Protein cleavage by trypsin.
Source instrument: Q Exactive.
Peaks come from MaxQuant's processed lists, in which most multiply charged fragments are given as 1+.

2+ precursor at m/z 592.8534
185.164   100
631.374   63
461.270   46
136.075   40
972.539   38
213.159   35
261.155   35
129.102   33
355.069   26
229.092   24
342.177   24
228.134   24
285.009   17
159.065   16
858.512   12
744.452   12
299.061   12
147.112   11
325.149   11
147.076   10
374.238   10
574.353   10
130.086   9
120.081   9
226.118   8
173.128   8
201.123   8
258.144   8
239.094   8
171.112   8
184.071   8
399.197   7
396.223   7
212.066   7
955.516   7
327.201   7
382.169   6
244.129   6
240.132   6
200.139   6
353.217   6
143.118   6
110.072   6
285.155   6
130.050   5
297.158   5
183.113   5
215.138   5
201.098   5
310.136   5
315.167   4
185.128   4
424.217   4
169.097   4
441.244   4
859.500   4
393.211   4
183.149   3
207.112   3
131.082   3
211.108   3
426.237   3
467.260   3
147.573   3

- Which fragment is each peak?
  y1 = 147.112, y2 = 261.155, y3 = 374.238, y4 = 461.270, y5 = 574.353, y6 = 631.374, y7 = 744.452, y9 = 972.539, b2 = 213.159, b3 = 327.201, b4 = 441.244, y1-H2O = 129.102, y1-NH3 = 130.086, y2-NH3 = 244.129, y9-NH3 = 955.516, b4-NH3 = 424.217, a2 = 185.164, internal LG-CO = 143.118, internal LG = 171.112, internal IS-CO = 173.128, internal IS-H2O = 183.113, internal LN-CO = 200.139, internal NN-CO = 201.098, internal IS = 201.123, internal LN = 228.134, internal NN = 229.092, internal GIS-H2O = 240.132, internal GIS = 258.144, internal NLG = 285.155, internal SLN = 315.167, internal LNN = 342.177, internal NNLG = 399.197

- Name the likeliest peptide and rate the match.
  VLNNLGISLNK (high)

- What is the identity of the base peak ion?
  m/z: 185.164 | Ion: a2 | Description: the first 2 residues (VL), charge 1+, minus CO

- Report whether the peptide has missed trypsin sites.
  None.